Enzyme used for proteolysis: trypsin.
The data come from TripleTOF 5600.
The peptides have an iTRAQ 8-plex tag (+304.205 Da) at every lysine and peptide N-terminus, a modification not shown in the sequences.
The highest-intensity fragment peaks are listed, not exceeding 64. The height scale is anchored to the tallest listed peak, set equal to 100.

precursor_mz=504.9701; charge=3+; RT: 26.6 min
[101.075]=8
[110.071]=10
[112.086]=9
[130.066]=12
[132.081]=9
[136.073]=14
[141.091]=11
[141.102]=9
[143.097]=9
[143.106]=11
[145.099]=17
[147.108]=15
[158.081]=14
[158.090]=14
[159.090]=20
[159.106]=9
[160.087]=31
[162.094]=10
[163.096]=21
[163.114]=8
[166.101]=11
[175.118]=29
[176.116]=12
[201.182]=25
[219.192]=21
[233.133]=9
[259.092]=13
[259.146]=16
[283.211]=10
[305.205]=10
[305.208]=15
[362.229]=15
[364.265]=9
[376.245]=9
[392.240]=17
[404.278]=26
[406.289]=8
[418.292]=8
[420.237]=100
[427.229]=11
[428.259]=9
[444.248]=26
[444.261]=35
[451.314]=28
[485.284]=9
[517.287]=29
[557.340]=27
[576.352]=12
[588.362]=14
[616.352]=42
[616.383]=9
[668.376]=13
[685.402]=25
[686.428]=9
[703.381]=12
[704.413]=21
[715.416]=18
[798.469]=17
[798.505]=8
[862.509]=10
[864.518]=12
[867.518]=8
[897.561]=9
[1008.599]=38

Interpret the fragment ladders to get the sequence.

The precursor is at m/z 504.9701, its charge is 3+, and its neutral mass is 1511.888 Da.

In the y series, reading runs from the C-terminus and begins at water plus a proton (19.018):
y1 175.118: +156.100 = R
y? 444.261: +269.143 = an unread stretch
y? 557.340: +113.079 = L/I
y? 685.402: +128.062 = Q
y? 798.469: +113.067 = L/I
Between the last y ion and the whole peptide (MH+): 714.43 = an unread stretch

b-ion series, N-terminus onward, starting at 1.007 (a proton):
b1 420.237: +419.230 = D with the terminal +304.21
b2 517.287: +97.050 = P
b3 616.352: +99.065 = V
b4 715.416: +99.064 = V

Reading, N- to C-terminus: DPVVLQL[gap 269.143]R (unresolved stretches are given as masses). Read L as L or I.

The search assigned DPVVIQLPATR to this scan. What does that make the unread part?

The gap of 269.143 is PAT, calculated 269.138.
The whole peptide comes to 1511.898 Da, against 1511.888 measured.

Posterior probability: 0.99
Marked peaks: y_1 at 175.12, y_4 at 444.26, y_5 at 557.34, y_6 at 685.40, y_7 at 798.47, y_8 at 897.56, b_1 at 420.24, b_2 at 517.29, b_3 at 616.35, b_4 at 715.42, y_1-NH3 at 158.09, y_4-NH3 at 427.23, y_6-NH3 at 668.38, a_1 at 392.24, a_3 at 588.36, imm R-NH3 at 112.09, intact tag at 305.21